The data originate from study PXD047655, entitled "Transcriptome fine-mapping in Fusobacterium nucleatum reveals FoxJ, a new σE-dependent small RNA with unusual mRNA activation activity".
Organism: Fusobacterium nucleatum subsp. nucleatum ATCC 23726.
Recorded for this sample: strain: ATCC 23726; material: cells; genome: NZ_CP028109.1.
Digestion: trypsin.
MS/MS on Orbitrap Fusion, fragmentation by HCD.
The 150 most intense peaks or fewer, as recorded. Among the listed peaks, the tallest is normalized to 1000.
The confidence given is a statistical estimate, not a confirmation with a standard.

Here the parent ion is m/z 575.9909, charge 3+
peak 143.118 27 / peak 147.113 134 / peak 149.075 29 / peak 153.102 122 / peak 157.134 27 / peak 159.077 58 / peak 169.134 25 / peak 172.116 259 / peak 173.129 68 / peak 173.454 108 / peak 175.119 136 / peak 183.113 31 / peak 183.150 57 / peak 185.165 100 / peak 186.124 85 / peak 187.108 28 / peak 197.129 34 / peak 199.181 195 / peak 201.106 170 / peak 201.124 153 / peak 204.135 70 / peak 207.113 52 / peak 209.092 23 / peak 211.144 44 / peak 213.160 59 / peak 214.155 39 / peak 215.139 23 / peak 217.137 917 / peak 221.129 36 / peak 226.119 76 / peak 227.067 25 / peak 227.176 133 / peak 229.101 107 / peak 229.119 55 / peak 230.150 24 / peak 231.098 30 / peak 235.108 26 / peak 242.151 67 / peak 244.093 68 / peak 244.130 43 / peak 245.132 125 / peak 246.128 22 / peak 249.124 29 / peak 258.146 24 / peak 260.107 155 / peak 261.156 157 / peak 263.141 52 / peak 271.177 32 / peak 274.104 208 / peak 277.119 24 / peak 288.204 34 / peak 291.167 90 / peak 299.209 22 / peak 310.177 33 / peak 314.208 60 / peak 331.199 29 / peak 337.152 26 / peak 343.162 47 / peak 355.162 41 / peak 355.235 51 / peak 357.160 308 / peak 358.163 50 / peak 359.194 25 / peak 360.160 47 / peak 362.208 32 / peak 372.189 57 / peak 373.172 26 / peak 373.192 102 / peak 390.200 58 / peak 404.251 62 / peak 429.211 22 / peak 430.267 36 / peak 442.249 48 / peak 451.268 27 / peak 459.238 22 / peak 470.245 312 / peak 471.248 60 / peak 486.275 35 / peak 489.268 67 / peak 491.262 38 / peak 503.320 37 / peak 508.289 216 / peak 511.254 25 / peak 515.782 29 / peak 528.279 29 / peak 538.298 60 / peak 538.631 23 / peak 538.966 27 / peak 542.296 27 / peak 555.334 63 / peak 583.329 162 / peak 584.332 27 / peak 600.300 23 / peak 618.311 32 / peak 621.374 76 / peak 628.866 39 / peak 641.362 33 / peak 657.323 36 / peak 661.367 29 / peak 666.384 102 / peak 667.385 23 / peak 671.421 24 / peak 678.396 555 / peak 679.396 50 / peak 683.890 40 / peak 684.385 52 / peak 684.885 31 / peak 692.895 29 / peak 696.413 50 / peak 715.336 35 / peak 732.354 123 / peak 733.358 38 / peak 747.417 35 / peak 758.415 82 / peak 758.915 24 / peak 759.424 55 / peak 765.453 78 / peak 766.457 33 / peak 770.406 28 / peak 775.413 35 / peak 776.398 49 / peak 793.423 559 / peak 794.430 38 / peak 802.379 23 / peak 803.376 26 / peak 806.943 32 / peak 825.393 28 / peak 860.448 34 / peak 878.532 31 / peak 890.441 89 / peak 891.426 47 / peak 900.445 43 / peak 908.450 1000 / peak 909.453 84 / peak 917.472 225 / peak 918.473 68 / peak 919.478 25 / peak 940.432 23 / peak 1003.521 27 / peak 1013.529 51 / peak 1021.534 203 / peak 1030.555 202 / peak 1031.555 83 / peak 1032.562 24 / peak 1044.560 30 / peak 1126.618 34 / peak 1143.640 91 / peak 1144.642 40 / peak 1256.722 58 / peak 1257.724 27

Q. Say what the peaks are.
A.
* 470.25 = b4+
* 357.16 = PMQ internal
* 917.47 = y8+
* 1030.56 = y9+
* 583.33 = b5+
* 261.16 = y2+
* 147.11 = y1+
* 732.35 = y6+
* 373.19 = MQL internal
* 1143.64 = y10+
* 1031.56 = y9+ M+1
* 758.42 = y13++
* 918.47 = y8+ M+1
* 489.27 = y4+
* 555.33 = a5+
* 538.30 = y14+++
* 471.25 = b4+ M+1
* 1256.72 = y11+
* 390.20 = y3+
* 372.19 = y3-H2O+
* 183.15 = a2+
* 684.39 = y12-NH3++
* 1013.53 = y9-NH3+
* 355.24 = QLI internal
* 358.16 = EVE internal
* 696.41 = b6+
* 442.25 = a4+
* 343.16 = NEV internal
* 211.14 = b2+
* 244.13 = y2-NH3+
* 900.45 = y8-NH3+
* 1144.64 = y10+ M+1
* 683.89 = y12-H2O++
* 628.87 = y11++
* 733.36 = y6+ M+1
* 486.28 = MQLI internal
* 860.45 = y7+
* 1126.62 = y10-NH3+
* 806.94 = y14++
* 618.31 = y5+
* 684.89 = y12-NH3++ M+1
* 692.90 = y12++
* 515.78 = y9++
* 1257.72 = y11+ M+1
* 584.33 = b5+ M+1
* 538.97 = y14+++ M+2
* 373.17 = y3-NH3+
* 919.48 = y8+ M+2
* 1032.56 = y9+ M+2
* 758.92 = y13++ M+1
* 600.30 = y5-H2O+
* 538.63 = y14+++ M+1
* 299.21 = IGK internal
* 459.24 = y8++
* 429.21 = GKNE internal

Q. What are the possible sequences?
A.
#1 IPMQLIIGKNEVENK	firm, 99%
Likely co-fragmented peptide: MLDDGIGYLR [z=2] - y1+ 175.12, b2+ 245.13, y2+ 288.20, b3+ 360.16, y3+ 451.27, y4+ 508.29, y5+ 621.37, y6+ 678.40, y7+ 793.42, y8+ 908.45, y9+ 1021.53